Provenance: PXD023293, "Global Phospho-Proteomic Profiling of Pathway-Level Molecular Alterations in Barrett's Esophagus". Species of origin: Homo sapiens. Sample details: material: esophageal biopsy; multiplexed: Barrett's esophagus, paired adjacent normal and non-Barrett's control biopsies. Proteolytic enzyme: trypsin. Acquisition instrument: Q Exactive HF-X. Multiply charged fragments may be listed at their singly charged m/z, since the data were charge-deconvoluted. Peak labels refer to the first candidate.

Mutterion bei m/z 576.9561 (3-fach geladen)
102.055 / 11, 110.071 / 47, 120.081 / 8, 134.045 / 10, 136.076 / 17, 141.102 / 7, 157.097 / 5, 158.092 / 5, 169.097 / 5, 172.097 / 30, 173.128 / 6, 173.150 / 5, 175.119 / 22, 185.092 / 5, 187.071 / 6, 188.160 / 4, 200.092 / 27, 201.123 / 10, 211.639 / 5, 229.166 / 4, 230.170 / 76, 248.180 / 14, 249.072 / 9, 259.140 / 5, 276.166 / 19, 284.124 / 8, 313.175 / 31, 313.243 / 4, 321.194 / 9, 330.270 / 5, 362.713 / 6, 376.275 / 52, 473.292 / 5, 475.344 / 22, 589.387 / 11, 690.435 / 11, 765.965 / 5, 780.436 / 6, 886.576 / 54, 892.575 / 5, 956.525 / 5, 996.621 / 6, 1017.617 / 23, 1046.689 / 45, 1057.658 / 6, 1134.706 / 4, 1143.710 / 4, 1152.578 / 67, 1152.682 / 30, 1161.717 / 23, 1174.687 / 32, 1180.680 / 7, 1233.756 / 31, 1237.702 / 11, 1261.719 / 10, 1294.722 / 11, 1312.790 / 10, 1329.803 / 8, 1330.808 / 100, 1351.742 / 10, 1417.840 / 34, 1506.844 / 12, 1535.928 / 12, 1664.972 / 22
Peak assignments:
134.045 → y(1)+
249.072 → y(2)+
886.576 → b(4)+
1017.617 → b(5)+
1180.680 → b(6)+
1237.702 → b(7)+
1294.722 → b(8)+
1351.742 → b(9)+
1152.682 → a(6)+
102.055 → Imm-E
136.076 → Imm-Y
230.170 → cleaved tag
Best candidate: [+229.1629]-K[+229.1629]LADMYGGGEDD
Confidence: fairly confident, 90%
Elemental formula: C68[13C]8H119N15[15N]2O26S
Monoisotopic mass: 1727.8442 Da
Precursor mass error: +1.3 ppm
Share of listed intensity explained: 24%
Bond coverage: 8 of 11
Neutral mass: 1727.846 Da
Stretches of unproven order: K1-D4